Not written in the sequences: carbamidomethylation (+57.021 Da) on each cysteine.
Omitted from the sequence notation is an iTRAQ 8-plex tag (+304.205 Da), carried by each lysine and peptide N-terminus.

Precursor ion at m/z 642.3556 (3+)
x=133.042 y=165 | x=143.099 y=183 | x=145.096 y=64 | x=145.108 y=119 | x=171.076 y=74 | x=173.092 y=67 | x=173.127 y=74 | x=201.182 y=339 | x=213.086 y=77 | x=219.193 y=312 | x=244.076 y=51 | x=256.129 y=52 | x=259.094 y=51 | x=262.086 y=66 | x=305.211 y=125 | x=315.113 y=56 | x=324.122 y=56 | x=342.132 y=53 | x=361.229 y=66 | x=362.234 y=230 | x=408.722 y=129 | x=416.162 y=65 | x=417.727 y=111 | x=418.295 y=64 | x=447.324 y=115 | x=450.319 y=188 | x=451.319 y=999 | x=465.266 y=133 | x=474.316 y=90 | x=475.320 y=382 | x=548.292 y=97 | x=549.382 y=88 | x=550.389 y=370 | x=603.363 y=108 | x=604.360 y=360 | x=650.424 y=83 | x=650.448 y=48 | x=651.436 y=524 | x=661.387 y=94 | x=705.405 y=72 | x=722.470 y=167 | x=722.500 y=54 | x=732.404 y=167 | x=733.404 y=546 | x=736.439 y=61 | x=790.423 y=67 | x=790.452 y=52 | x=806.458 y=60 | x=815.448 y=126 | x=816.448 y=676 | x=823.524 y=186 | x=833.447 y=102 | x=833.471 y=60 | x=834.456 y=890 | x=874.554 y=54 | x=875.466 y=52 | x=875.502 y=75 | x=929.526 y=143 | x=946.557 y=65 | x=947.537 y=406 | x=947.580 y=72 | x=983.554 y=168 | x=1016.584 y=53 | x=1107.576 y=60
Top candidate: AN(deam)ITQ(deam)LCPNRK (0.75); or AN(deam)ITQLCPNRK via the M+1 peak (0.15)
Measured neutral mass: 1924.045 Da
Matched peaks (top candidate): 451.319 y1, 361.229 y3++, 604.360 b3, 705.405 b4, 834.456 b5, 947.537 b6, 1107.576 b7, 816.448 b5-H2O, 929.526 b6-H2O, 806.458 a5, 133.042 Imm-C(cam), 305.211 cleaved tag

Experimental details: The sample is from Arachis hypogaea. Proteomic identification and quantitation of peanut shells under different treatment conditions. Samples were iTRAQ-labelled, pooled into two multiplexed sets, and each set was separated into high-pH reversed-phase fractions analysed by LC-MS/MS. Sample details: run type: fraction series; material: shell; extract: high-pH reversed-phase peptide fraction; itraq channels: mixed treatment conditions. The proteins had been digested by trypsin. Acquisition was done on TripleTOF 5600.